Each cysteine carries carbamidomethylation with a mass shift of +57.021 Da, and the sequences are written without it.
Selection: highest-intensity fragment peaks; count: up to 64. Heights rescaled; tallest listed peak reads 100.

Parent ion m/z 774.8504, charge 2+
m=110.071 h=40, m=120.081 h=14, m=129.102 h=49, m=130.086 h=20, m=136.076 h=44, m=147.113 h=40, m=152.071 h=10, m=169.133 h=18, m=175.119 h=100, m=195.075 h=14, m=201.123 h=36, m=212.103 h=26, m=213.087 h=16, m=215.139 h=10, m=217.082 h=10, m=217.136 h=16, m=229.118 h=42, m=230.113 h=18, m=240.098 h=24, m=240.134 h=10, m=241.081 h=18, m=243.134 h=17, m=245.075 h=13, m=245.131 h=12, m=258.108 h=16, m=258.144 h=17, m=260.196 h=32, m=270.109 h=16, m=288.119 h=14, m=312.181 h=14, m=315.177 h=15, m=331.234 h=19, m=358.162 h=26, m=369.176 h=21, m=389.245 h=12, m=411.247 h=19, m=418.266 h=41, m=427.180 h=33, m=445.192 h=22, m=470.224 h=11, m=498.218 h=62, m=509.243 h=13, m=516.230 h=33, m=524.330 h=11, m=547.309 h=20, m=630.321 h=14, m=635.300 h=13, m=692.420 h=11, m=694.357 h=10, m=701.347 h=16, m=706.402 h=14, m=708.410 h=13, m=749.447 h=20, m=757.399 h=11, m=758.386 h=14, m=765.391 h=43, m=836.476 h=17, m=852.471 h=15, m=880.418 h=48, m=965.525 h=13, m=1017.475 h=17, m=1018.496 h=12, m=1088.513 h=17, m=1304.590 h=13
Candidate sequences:
1. IMSEAHDAVEYQR [90%]
PTMs: none; Elemental formula: C65H101N19O23S; Theoretical neutral mass: 1547.7038 Da; Mass error: -11.4 ppm; Explained intensity: 28%; Bond coverage: 7 of 12; From protein: Snf7-related (G4VK08); Location: 127-139; Organism: Schistosoma mansoni; Precursor neutral mass: 1547.686 Da; Order taken from the database: I1-M2, S3-E4, V9-Q12
Fragment annotation: immonium H (110.071), immonium Y (136.076), y1 (175.119), a2 (217.136), b2 (245.131), int SEA-H2O (270.109), int SEA (288.119), y8²⁺ (509.243), y5 (694.357), y6 (765.391), y7 (880.418), y8 (1017.475), y9 (1088.513), y11 (1304.590)

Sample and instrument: The material is from Schistosoma mansoni. Sample details: material: male head; time: adult, 45 days after mouse infection; sex: male. The enzyme used for digestion was trypsin.